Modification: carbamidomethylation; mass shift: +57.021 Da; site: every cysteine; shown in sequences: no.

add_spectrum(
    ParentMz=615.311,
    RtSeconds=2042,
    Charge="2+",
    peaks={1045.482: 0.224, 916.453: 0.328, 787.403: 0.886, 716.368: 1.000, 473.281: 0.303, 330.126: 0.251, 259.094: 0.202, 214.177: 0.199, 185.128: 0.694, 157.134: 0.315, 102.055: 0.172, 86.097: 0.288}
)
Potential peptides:
* LAEEAGADANLR, very likely, 90%
Formula: C50H84N16O20; Calculated monoisotopic mass: 1228.6048 Da; Explained intensity: 91%; Bonds covered: 5 of 11; Precursor neutral mass: 1228.607 Da
Annotated peaks: 86.097: imm L/I | 102.055: imm E | 157.134: a2 | 185.128: b2 | 259.094: EE internal | 473.281: y4 | 716.368: y7 | 787.403: y8 | 916.453: y9 | 1045.482: y10

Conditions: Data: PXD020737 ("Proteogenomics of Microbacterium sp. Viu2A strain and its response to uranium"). Material from Microbacterium sp. was analysed. The sample: strain: Viu2A. Proteins were subjected to digestion with trypsin. Spectra were acquired on Q Exactive HF.